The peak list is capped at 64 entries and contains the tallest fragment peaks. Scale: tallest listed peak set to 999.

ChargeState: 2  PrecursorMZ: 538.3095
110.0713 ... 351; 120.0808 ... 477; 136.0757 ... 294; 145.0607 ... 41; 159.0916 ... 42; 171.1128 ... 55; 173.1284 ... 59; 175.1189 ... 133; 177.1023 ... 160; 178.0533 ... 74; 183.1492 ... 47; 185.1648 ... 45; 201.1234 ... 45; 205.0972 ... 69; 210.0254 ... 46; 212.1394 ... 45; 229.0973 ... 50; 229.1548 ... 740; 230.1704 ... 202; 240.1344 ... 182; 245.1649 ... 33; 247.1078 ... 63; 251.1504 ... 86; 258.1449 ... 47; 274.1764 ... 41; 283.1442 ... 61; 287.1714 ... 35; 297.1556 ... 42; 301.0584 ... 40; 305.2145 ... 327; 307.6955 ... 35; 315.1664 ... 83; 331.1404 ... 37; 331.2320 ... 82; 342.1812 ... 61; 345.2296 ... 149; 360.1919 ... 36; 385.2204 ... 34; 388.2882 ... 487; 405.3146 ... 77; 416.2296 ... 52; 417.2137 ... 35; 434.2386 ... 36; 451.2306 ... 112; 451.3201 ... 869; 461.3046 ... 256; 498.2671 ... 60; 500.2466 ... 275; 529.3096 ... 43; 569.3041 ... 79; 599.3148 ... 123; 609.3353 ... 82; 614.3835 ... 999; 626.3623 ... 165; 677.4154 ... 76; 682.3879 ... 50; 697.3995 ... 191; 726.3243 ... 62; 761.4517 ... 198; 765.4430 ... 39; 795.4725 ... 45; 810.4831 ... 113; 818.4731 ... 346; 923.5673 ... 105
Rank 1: GSLGFYK(tmtpro)
Confidence: confident, 98%
Chemical formula: C45[13C]7H79N9[15N]2O13
Calculated monoisotopic mass: 1074.6034 Da
Error: +0.9 ppm
Matched intensity: 42%
Bond coverage: 5 of 6
Protein: Spectrin beta chain (Sptbn2, Q68FG2)
Position in protein: 2253-2259
Taxon: Mus musculus
Measured neutral mass: 1074.604 Da
Residues the ladder does not order: G1-S2
Peak annotations: 451.3201 -> y1 +K(tmtpro), 614.3835 -> y2 +Y, 761.4517 -> y3 +F, 818.4731 -> y4 +G, 145.0607 -> b2 +GS, 258.1449 -> b3 +L, 315.1664 -> b4 +G, 240.1344 -> b3-H2O, 297.1556 -> b4-H2O, 287.1714 -> a4, 529.3096 -> p-H2O 2+, 120.0808 -> F immonium, 136.0757 -> Y immonium, 305.2145 -> cleaved tag

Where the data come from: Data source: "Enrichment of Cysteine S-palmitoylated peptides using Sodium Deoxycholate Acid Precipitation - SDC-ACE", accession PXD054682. The study's record names Acyrthosiphon pisum and Mus musculus. Recorded for this sample: material: tissue membrane protein fraction (pooled TMT mix of six tissues); tmt channels: kidney, heart, brain, liver, brown adipose tissue, white adipose tissue (2 replicates each), tissue mixture; extract: SDC-ACE enriched de-palmitoylated peptides; method: TMTpro labelling, high pH RP fractionation, Orbitrap Exploris 480, HCD; fraction: high pH fraction 04. Proteolysis: trypsin. Peptides were fragmented with HCD.